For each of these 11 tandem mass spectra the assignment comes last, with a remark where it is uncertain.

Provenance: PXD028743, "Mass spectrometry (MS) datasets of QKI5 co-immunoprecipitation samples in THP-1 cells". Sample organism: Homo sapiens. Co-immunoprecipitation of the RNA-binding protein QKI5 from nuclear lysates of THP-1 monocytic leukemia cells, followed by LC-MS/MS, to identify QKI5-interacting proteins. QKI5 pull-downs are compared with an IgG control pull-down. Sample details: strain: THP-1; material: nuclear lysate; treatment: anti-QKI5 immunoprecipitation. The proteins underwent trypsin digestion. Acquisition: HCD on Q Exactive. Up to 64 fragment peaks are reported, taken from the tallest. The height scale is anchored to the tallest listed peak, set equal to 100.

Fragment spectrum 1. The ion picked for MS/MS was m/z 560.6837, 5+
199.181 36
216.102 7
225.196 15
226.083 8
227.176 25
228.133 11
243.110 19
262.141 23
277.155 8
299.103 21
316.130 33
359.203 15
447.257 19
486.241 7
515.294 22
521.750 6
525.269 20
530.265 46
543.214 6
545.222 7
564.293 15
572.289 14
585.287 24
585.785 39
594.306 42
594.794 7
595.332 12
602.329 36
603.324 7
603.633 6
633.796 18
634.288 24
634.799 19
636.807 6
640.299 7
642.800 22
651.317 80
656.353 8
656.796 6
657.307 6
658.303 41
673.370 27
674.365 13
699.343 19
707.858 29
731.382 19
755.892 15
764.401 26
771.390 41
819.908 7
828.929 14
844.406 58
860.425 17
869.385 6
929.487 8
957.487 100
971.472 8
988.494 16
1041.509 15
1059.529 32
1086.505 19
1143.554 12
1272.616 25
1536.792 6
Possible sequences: {"[+26.0157]-SMGGKEDLIWELLNQAQEHFGKDK": "30%"}
Labelled peaks:
199.181 36 internal LI-CO
216.102 7 ?
225.196 15 ?
226.083 8 ?
227.176 25 internal LI
228.133 11 internal LN
243.110 19 internal NQ
262.141 23 y2
277.155 8 ?
299.103 21 ?
316.130 33 internal WE
359.203 15 ?
447.257 19 y4
486.241 7 y8-NH3^2
515.294 22 ?
521.750 6 y9-NH3^2
525.269 20 ?
530.265 46 y9^2
543.214 6 ?
545.222 7 ?
564.293 15 ?
572.289 14 b10^2
585.287 24 y10-H2O^2
585.785 39 y10-NH3^2
594.306 42 ?
594.794 7 ?
595.332 12 ?
602.329 36 ?
603.324 7 ?
603.633 6 ?
633.796 18 ?
634.288 24 ?
634.799 19 ?
636.807 6 b11^2
640.299 7 ?
642.800 22 y11-NH3^2
651.317 80 y11^2
656.353 8 ?
656.796 6 ?
657.307 6 ?
658.303 41 ?
673.370 27 ?
674.365 13 ?
699.343 19 y12-NH3^2
707.858 29 y12^2
731.382 19 y6
755.892 15 y13-NH3^2
764.401 26 y13^2
771.390 41 ?
819.908 7 y14-H2O^2
828.929 14 y14^2
844.406 58 ?
860.425 17 y7
869.385 6 ?
929.487 8 ?
957.487 100 b9
971.472 8 y8-NH3
988.494 16 y8
1041.509 15 y9-H2O
1059.529 32 y9
1086.505 19 ?
1143.554 12 b10
1272.616 25 b11
1536.792 6 ?

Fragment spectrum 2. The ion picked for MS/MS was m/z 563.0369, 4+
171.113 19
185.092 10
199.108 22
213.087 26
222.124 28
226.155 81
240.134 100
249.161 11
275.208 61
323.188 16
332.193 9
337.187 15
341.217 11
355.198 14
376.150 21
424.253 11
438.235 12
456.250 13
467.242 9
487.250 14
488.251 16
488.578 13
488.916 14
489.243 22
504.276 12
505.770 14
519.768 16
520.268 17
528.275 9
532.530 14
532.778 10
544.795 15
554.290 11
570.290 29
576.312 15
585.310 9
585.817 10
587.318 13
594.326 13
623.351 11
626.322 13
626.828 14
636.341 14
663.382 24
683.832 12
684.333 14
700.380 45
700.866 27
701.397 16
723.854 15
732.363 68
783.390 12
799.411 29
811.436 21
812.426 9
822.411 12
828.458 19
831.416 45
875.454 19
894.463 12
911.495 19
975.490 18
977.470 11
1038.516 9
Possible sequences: {"EKPKPTPDYLM[+15.9949]QLM[+57.0215]NDKK": "40%"}
Labelled peaks:
171.113 19 ?
185.092 10 ?
199.108 22 ?
213.087 26 ?
222.124 28 ?
226.155 81 ?
240.134 100 b2-H2O
249.161 11 ?
275.208 61 y2
323.188 16 ?
332.193 9 b6-H2O^2
337.187 15 b3-H2O
341.217 11 ?
355.198 14 b3
376.150 21 internal PDY
424.253 11 internal PKPT
438.235 12 b8-H2O^2
456.250 13 ?
467.242 9 y7^2
487.250 14 y4-NH3
488.251 16 ?
488.578 13 ?
488.916 14 ?
489.243 22 ?
504.276 12 y4
505.770 14 ?
519.768 16 b9-H2O^2
520.268 17 b9-H2O^2 isotope
528.275 9 ?
532.530 14 ?
532.778 10 ?
544.795 15 ?
554.290 11 ?
570.290 29 ?
576.312 15 b10-H2O^2
585.310 9 b10^2
585.817 10 b10^2 isotope
587.318 13 ?
594.326 13 ?
623.351 11 ?
626.322 13 ?
626.828 14 ?
636.341 14 ?
663.382 24 b6-H2O
683.832 12 ?
684.333 14 ?
700.380 45 ?
700.866 27 ?
701.397 16 ?
723.854 15 ?
732.363 68 ?
783.390 12 ?
799.411 29 ?
811.436 21 ?
812.426 9 ?
822.411 12 ?
828.458 19 ?
831.416 45 ?
875.454 19 b8-H2O
894.463 12 ?
911.495 19 ?
975.490 18 ?
977.470 11 ?
1038.516 9 b9-H2O

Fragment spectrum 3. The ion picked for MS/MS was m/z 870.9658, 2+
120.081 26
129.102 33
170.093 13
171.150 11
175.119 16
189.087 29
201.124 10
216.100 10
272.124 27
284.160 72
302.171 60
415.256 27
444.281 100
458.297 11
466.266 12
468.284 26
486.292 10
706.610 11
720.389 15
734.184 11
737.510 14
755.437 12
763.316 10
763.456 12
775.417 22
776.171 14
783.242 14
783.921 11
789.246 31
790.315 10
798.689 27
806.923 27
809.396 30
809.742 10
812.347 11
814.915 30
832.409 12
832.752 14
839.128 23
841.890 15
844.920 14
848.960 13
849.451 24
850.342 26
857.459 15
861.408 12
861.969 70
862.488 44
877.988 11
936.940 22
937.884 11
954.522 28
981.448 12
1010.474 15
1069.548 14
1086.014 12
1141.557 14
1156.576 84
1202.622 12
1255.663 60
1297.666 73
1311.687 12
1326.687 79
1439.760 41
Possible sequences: {"TSILAVSDVSSSKPSIK, carrying a sodium ion in place of a proton (+21.982 Da) at an undetermined site": "90%"}
Labelled peaks:
120.081 26 ?
129.102 33 y1-H2O
170.093 13 ?
171.150 11 ?
175.119 16 ?
189.087 29 b2
201.124 10 internal SI
216.100 10 ?
272.124 27 ?
284.160 72 b3-H2O
302.171 60 b3
415.256 27 b4
444.281 100 y4
458.297 11 a5
466.266 12 ?
468.284 26 b5-H2O
486.292 10 b5
706.610 11 ?
720.389 15 y14^2
734.184 11 ?
737.510 14 ?
755.437 12 ?
763.316 10 ?
763.456 12 ?
775.417 22 ?
776.171 14 ?
783.242 14 ?
783.921 11 ?
789.246 31 ?
790.315 10 ?
798.689 27 ?
806.923 27 ?
809.396 30 b8
809.742 10 ?
812.347 11 ?
814.915 30 ?
832.409 12 ?
832.752 14 ?
839.128 23 ?
841.890 15 ?
844.920 14 ?
848.960 13 ?
849.451 24 ?
850.342 26 ?
857.459 15 ?
861.408 12 ?
861.969 70 p-H2O^2
862.488 44 ?
877.988 11 ?
936.940 22 ?
937.884 11 ?
954.522 28 ?
981.448 12 ?
1010.474 15 ?
1069.548 14 y10
1086.014 12 ?
1141.557 14 ?
1156.576 84 y11
1202.622 12 ?
1255.663 60 y12
1297.666 73 b13
1311.687 12 ?
1326.687 79 y13
1439.760 41 y14

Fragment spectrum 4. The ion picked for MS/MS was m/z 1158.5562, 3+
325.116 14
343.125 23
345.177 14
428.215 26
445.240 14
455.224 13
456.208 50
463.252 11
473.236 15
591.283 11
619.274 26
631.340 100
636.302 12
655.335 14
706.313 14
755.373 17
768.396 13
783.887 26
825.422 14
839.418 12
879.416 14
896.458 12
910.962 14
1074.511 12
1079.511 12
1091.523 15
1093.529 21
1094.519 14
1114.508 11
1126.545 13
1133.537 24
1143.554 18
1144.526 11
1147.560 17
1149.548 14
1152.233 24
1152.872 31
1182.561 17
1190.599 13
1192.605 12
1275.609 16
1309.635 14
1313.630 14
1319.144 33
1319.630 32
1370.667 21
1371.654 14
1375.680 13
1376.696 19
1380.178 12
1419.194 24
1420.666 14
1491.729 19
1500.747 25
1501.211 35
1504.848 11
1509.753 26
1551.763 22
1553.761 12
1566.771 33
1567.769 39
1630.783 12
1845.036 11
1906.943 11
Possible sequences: no peptide assigned

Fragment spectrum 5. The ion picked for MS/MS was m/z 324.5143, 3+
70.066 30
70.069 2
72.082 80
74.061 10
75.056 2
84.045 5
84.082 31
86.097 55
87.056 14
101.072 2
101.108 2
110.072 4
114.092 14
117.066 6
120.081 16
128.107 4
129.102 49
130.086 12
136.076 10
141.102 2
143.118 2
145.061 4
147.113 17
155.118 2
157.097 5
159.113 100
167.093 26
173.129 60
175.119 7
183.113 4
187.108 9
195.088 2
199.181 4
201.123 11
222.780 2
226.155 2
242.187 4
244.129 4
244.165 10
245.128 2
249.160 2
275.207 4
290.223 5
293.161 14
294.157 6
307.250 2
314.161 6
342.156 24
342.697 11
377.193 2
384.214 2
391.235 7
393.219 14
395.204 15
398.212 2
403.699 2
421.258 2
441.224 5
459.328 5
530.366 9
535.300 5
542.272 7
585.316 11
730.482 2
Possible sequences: {"VSTVH[+57.0215]IMK": "65%"}
Labelled peaks:
70.066 30 ?
70.069 2 ?
72.082 80 imm. V
74.061 10 y1^2
75.056 2 ?
84.045 5 ?
84.082 31 imm. K-NH3
86.097 55 imm. L/I
87.056 14 ?
101.072 2 ?
101.108 2 imm. K
110.072 4 imm. H
114.092 14 ?
117.066 6 ?
120.081 16 ?
128.107 4 ?
129.102 49 y1-H2O
130.086 12 y1-NH3
136.076 10 ?
141.102 2 ?
143.118 2 ?
145.061 4 ?
147.113 17 y1
155.118 2 ?
157.097 5 ?
159.113 100 a2
167.093 26 ?
173.129 60 internal TV-CO
175.119 7 ?
183.113 4 internal TV-H2O
187.108 9 b2
195.088 2 ?
199.181 4 ?
201.123 11 internal TV
222.780 2 ?
226.155 2 ?
242.187 4 ?
244.129 4 ?
244.165 10 ?
245.128 2 ?
249.160 2 ?
275.207 4 ?
290.223 5 ?
293.161 14 y4^2
294.157 6 internal VH[+57.0215]
307.250 2 ?
314.161 6 ?
342.156 24 ?
342.697 11 y5^2
377.193 2 internal TVH[+57.0215]-H2O
384.214 2 y6-H2O^2
391.235 7 y3
393.219 14 y6^2
395.204 15 internal TVH[+57.0215]
398.212 2 ?
403.699 2 ?
421.258 2 ?
441.224 5 ?
459.328 5 ?
530.366 9 ?
535.300 5 ?
542.272 7 ?
585.316 11 y4
730.482 2 ?

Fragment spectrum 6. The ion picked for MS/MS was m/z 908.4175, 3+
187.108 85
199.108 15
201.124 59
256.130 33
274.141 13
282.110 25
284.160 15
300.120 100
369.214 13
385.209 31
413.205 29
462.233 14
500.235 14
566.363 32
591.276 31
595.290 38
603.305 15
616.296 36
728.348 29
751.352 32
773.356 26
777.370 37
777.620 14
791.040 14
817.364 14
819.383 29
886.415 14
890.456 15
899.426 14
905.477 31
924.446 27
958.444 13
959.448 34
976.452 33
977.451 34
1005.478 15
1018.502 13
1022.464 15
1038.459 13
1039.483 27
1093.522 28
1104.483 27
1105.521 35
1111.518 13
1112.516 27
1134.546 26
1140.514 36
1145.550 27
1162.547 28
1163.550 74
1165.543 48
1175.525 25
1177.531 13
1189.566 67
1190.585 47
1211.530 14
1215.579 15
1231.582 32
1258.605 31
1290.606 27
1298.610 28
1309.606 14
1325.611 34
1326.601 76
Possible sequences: none found

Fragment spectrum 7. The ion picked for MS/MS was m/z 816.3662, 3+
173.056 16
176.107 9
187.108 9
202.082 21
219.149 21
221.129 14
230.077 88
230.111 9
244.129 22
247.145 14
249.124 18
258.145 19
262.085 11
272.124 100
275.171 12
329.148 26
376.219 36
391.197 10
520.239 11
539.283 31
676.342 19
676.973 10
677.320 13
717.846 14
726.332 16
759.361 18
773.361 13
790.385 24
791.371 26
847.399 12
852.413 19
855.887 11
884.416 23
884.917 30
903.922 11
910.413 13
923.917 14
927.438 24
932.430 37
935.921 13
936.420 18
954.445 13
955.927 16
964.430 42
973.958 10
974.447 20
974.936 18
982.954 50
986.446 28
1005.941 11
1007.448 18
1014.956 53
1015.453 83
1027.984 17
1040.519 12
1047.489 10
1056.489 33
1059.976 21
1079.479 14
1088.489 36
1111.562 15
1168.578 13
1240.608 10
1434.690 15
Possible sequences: {"GDVFTC[+57.0215]SVM[+15.9949]H[+57.0215]EALHNHYTQK": "75%"}
Labelled peaks:
173.056 16 b2
176.107 9 ?
187.108 9 internal SV
202.082 21 ?
219.149 21 internal VF-CO
221.129 14 internal FT-CO
230.077 88 ?
230.111 9 ?
244.129 22 a3
247.145 14 internal VF
249.124 18 internal FT
258.145 19 y2-NH3
262.085 11 internal TC[+57.0215]
272.124 100 b3
275.171 12 y2
329.148 26 ?
376.219 36 y3
391.197 10 ?
520.239 11 b5
539.283 31 y4
676.342 19 y5
676.973 10 ?
677.320 13 ?
717.846 14 y11^2
726.332 16 ?
759.361 18 y12-CH4SO^2
773.361 13 y6-NH3
790.385 24 y6
791.371 26 y12^2
847.399 12 ?
852.413 19 y14-CH4SO^2
855.887 11 ?
884.416 23 y14^2
884.917 30 y14^2 isotope
903.922 11 ?
910.413 13 y7-NH3
923.917 14 ?
927.438 24 y7
932.430 37 y15-CH4SO^2
935.921 13 ?
936.420 18 ?
954.445 13 ?
955.927 16 ?
964.430 42 y15^2
973.958 10 ?
974.447 20 ?
974.936 18 ?
982.954 50 y16-CH4SO^2
986.446 28 ?
1005.941 11 y16-H2O^2
1007.448 18 ?
1014.956 53 y16^2
1015.453 83 y16^2 isotope
1027.984 17 ?
1040.519 12 y8
1047.489 10 ?
1056.489 33 y17-CH4SO^2
1059.976 21 ?
1079.479 14 y17-H2O^2
1088.489 36 y17^2
1111.562 15 y9
1168.578 13 ?
1240.608 10 y10
1434.690 15 y11

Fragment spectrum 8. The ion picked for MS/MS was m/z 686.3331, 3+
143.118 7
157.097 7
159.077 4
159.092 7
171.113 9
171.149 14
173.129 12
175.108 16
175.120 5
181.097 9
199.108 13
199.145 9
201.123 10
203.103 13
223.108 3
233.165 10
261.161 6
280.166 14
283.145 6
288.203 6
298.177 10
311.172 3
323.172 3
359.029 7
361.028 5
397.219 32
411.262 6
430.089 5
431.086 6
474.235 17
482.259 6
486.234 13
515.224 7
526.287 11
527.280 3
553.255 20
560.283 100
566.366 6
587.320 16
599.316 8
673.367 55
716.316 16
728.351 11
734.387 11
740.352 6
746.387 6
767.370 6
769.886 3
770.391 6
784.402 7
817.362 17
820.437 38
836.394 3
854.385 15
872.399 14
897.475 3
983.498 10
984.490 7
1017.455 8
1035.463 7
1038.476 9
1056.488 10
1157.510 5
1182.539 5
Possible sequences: {"TPVSQKEESSATIYC[+57.0215]SIR via the M+1 peak": "35%"}
Labelled peaks:
143.118 7 ?
157.097 7 ?
159.077 4 ?
159.092 7 ?
171.113 9 a2
171.149 14 ?
173.129 12 ?
175.108 16 ?
175.120 5 y1
181.097 9 b2-H2O
199.108 13 b2
199.145 9 ?
201.123 10 ?
203.103 13 ?
223.108 3 ?
233.165 10 ?
261.161 6 ?
280.166 14 b3-H2O
283.145 6 ?
288.203 6 y2
298.177 10 b3
311.172 3 ?
323.172 3 ?
359.029 7 ?
361.028 5 ?
397.219 32 ?
411.262 6 ?
430.089 5 ?
431.086 6 ?
474.235 17 ?
482.259 6 ?
486.234 13 ?
515.224 7 ?
526.287 11 ?
527.280 3 ?
553.255 20 ?
560.283 100 ?
566.366 6 ?
587.320 16 ?
599.316 8 ?
673.367 55 ?
716.316 16 ?
728.351 11 ?
734.387 11 ?
740.352 6 ?
746.387 6 ?
767.370 6 ?
769.886 3 ?
770.391 6 ?
784.402 7 ?
817.362 17 ?
820.437 38 ?
836.394 3 y14^2
854.385 15 ?
872.399 14 ?
897.475 3 ?
983.498 10 y8
984.490 7 ?
1017.455 8 ?
1035.463 7 ?
1038.476 9 ?
1056.488 10 b10-NH3
1157.510 5 ?
1182.539 5 ?

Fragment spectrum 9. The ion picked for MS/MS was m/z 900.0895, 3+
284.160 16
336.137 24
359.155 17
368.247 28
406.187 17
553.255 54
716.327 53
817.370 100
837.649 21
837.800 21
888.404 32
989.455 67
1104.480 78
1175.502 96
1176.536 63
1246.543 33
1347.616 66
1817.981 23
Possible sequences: {"AESGPDLRYEVTSGGGGTSRMYYSR via the M+2 peak": "40%"}
Labelled peaks:
284.160 16 ?
336.137 24 ?
359.155 17 ?
368.247 28 ?
406.187 17 ?
553.255 54 ?
716.327 53 ?
817.370 100 b17^2
837.649 21 ?
837.800 21 ?
888.404 32 ?
989.455 67 b9
1104.480 78 ?
1175.502 96 ?
1176.536 63 y21^2
1246.543 33 ?
1347.616 66 ?
1817.981 23 ?

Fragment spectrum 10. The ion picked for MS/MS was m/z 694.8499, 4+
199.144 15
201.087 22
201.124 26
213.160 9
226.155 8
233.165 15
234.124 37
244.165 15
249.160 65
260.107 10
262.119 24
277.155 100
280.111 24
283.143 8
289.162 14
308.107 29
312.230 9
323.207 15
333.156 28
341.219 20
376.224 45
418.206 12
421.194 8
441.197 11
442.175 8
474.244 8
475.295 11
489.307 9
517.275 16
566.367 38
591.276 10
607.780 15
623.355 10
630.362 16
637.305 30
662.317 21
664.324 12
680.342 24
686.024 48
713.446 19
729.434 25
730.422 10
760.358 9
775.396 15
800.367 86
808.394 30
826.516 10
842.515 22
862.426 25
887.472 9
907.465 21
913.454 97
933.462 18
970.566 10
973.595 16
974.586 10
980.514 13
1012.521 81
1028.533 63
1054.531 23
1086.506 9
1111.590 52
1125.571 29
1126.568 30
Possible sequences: {"EAVC[+57.0215]FIPGEGHTLQEHQIVLVEGGR via the M+1 peak": "70%", "EAVC[+57.0215]FIPGEGHTLQ[+0.9840]EHQIVLVEGGR": "15%"}
Either deamidation, or the instrument picked a heavier isotope.
Labelled peaks for the leading candidate:
199.144 15 ?
201.087 22 b2
201.124 26 ?
213.160 9 ?
226.155 8 ?
233.165 15 ?
234.124 37 ?
244.165 15 ?
249.160 65 ?
260.107 10 ?
262.119 24 ?
277.155 100 ?
280.111 24 ?
283.143 8 ?
289.162 14 y3
308.107 29 ?
312.230 9 ?
323.207 15 ?
333.156 28 ?
341.219 20 ?
376.224 45 ?
418.206 12 y4
421.194 8 ?
441.197 11 ?
442.175 8 b4-H2O
474.244 8 ?
475.295 11 ?
489.307 9 ?
517.275 16 y5
566.367 38 ?
591.276 10 ?
607.780 15 ?
623.355 10 ?
630.362 16 y6
637.305 30 ?
662.317 21 ?
664.324 12 ?
680.342 24 ?
686.024 48 y19^3
713.446 19 ?
729.434 25 y7
730.422 10 ?
760.358 9 ?
775.396 15 ?
800.367 86 ?
808.394 30 ?
826.516 10 ?
842.515 22 y8
862.426 25 ?
887.472 9 ?
907.465 21 ?
913.454 97 ?
933.462 18 ?
970.566 10 y9
973.595 16 ?
974.586 10 ?
980.514 13 ?
1012.521 81 ?
1028.533 63 y19^2
1054.531 23 ?
1086.506 9 ?
1111.590 52 ?
1125.571 29 ?
1126.568 30 ?

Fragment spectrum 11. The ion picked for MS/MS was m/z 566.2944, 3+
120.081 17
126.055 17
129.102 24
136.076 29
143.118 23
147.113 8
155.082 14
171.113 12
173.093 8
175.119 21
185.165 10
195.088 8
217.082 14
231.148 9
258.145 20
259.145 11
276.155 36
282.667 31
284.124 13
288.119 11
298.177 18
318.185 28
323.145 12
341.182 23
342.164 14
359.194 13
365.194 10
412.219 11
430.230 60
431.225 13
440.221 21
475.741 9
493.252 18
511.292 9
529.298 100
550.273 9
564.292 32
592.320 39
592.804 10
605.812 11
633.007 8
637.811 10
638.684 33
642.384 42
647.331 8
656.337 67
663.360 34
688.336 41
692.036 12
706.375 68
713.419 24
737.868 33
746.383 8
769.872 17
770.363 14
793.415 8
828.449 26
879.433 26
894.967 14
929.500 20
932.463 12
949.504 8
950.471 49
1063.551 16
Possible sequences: {"GLGHQVATDALVAM[+57.0215]EK": "70%"}
Labelled peaks:
120.081 17 ?
126.055 17 ?
129.102 24 y1-H2O
136.076 29 ?
143.118 23 a2
147.113 8 y1
155.082 14 ?
171.113 12 b2
173.093 8 ?
175.119 21 ?
185.165 10 ?
195.088 8 ?
217.082 14 ?
231.148 9 ?
258.145 20 y2-H2O
259.145 11 ?
276.155 36 y2
282.667 31 ?
284.124 13 ?
288.119 11 internal ATD
298.177 18 ?
318.185 28 ?
323.145 12 internal GHQ
341.182 23 ?
342.164 14 ?
359.194 13 ?
365.194 10 b4
412.219 11 ?
430.230 60 ?
431.225 13 ?
440.221 21 b9^2
475.741 9 b10^2
493.252 18 b5
511.292 9 ?
529.298 100 ?
550.273 9 ?
564.292 32 ?
592.320 39 b6
592.804 10 ?
605.812 11 ?
633.007 8 ?
637.811 10 ?
638.684 33 ?
642.384 42 ?
647.331 8 ?
656.337 67 ?
663.360 34 b7
688.336 41 ?
692.036 12 ?
706.375 68 ?
713.419 24 ?
737.868 33 ?
746.383 8 ?
769.872 17 ?
770.363 14 ?
793.415 8 ?
828.449 26 ?
879.433 26 b9
894.967 14 ?
929.500 20 ?
932.463 12 b10-H2O
949.504 8 ?
950.471 49 b10
1063.551 16 b11